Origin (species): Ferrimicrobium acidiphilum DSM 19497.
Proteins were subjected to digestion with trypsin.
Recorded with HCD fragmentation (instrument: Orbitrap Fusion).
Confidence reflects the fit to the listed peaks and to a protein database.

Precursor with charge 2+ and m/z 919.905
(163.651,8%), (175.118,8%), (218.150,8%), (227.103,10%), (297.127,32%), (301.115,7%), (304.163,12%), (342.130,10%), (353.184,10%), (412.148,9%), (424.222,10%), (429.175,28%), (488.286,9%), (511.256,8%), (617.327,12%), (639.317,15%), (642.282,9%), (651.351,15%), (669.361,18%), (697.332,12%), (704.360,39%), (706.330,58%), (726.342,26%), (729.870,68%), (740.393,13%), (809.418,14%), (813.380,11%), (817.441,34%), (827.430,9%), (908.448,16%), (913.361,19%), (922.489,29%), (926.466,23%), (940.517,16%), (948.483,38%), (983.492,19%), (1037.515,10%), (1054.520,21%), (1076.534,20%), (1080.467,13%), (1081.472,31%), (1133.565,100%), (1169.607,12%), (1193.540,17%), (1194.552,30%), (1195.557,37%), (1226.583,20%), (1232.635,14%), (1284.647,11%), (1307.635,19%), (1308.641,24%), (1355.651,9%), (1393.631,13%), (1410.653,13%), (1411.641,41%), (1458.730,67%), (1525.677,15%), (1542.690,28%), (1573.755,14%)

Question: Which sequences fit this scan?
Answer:
#1 AGQGDPLSSLGAGDQGMMF	99%

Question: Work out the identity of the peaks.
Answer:
b16: 1411.641
y2: 297.127
b5: 429.175
b17: 1542.690
b8: 726.342
b10: 926.466
b12: 1054.520
b14: 1226.583
y9: 913.361
b11: 983.492
b10-H2O: 908.448
y15: 1525.677
b7: 639.317
y14: 1410.653
b16-H2O: 1393.631
b9: 813.380
b12-NH3: 1037.515
b5-NH3: 412.148
internal-QGD: 301.115

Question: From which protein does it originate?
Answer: S-adenosylmethionine synthase (metK, A0A0D8FST6), residues 115 to 133.